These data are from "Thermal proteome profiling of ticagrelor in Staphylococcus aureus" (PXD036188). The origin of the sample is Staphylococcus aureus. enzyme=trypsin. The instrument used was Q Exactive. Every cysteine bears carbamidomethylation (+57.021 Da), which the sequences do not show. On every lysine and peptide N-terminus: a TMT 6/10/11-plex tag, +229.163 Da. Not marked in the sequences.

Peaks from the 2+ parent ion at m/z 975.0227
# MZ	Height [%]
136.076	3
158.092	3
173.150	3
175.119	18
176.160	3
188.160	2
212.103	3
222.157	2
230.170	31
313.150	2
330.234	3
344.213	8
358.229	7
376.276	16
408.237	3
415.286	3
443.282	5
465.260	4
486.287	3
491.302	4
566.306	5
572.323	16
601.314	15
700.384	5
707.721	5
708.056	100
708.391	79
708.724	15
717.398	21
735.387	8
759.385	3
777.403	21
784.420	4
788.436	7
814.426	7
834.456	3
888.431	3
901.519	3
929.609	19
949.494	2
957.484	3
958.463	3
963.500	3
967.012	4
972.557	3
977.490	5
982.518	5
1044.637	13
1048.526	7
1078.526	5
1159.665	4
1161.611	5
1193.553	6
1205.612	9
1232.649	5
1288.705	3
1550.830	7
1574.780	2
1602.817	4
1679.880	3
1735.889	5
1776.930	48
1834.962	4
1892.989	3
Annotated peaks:
136.076	Imm-Y
230.170	cleaved tag
330.234	a1
358.229	b1
376.276	y1
486.287	b2
491.302	y2
601.314	b3
700.384	b4
717.398	y4
788.436	y5
814.426	b5
901.519	y6
949.494	a6
972.557	y7
977.490	b6
1048.526	b7
1161.611	b8
1232.649	b9
1574.780	y12-NH3
Sequence: QQDVNYALAPEDK
How sure: 0.99
Also possible: none close
Modifications: only the fixed ones
Elemental formula: C80[13C]8H139N19[15N]2O28
Precursor mass error: +0.0 ppm
Intensity explained: 25%
Source protein: Tyrosine--tRNA ligase (tyrS, Q99TD5)
Species: Staphylococcus aureus
Measured neutral mass: 1948.031 Da
Residues the ladder does not order: P10-E11